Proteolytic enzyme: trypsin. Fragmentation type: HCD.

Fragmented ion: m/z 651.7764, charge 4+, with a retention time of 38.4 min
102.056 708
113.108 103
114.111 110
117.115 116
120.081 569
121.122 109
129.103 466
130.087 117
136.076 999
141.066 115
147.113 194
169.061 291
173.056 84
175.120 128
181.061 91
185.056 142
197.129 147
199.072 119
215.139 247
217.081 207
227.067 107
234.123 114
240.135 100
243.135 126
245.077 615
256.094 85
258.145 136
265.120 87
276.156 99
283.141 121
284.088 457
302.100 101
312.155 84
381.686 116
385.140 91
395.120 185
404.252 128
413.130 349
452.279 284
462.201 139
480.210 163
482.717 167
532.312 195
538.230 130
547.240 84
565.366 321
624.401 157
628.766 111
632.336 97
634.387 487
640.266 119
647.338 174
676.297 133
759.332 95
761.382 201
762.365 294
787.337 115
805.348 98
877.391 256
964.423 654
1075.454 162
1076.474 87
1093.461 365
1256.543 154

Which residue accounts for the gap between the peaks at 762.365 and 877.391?
That is a gap of 115.026, so it matches aspartate (D) (residue mass 115.027).

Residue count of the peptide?
22 amino acid residues.

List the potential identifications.
EGDELEDNGKNFYESDDDQKEK
Confidence: 0.99

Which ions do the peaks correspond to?
a1 at 102.056 | immonium F at 120.081 | y1-H2O at 129.103 | y1-NH3 at 130.087 | immonium Y at 136.076 | y1 at 147.113 | b2-H2O at 169.061 | internal GD at 173.056 | internal ES-H2O at 199.072 | internal EL-CO at 215.139 | internal ES at 217.081 | internal DE-H2O at 227.067 | internal EL at 243.135 | internal DE at 245.077 | y2-H2O at 258.145 | y2 at 276.156 | b3-H2O at 284.088 | b3 at 302.100 | y6 2+ at 381.686 | y3 at 404.252 | b4-H2O at 413.130 | y8 2+ at 482.717 | y4 at 532.312 | y9-H2O 2+ at 538.230 | y9 2+ at 547.240 | y10 2+ at 628.766 | y5 at 647.338 | y12 2+ at 759.332 | y6 at 762.365 | y7 at 877.391 | y8 at 964.423 | y9-H2O at 1075.454 | y9 at 1093.461 | y10 at 1256.543

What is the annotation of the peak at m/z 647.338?
The ion y5 accounts for m/z 647.338: the last 5 residues (DQKEK), charge 1+.

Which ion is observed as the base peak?
m/z 136.076 is due to immonium Y, that is, the immonium ion of tyrosine.